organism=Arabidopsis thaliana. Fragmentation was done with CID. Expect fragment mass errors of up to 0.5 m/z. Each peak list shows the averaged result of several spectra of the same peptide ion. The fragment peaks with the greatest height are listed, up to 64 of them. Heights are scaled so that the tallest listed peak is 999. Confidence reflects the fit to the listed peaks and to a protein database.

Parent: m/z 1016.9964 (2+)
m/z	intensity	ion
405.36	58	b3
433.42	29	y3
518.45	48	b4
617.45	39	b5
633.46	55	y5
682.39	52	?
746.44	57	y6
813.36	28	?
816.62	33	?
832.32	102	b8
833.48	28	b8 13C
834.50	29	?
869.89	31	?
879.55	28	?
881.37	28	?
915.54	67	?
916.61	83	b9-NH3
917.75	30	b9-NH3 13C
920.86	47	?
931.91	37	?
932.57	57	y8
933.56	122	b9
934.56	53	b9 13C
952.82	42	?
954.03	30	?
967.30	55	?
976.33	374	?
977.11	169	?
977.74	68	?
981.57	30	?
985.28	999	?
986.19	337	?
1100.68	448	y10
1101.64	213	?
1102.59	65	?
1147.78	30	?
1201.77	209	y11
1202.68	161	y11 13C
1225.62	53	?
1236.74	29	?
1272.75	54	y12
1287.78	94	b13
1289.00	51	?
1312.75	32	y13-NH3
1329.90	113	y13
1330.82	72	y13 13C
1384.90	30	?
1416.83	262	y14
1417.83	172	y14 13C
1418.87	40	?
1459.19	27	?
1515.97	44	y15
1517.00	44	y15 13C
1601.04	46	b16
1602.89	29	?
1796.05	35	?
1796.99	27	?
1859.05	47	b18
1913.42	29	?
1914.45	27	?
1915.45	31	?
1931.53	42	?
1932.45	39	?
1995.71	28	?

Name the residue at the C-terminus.
R, arginine.

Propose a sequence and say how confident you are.
* M[Oxidation]EQLVSGATPAGELTVEER | 99%

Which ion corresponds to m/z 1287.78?
m/z 1287.78 is assigned as b13, that is, the first 13 residues (MEQLVSGATPAGE), charge 1+.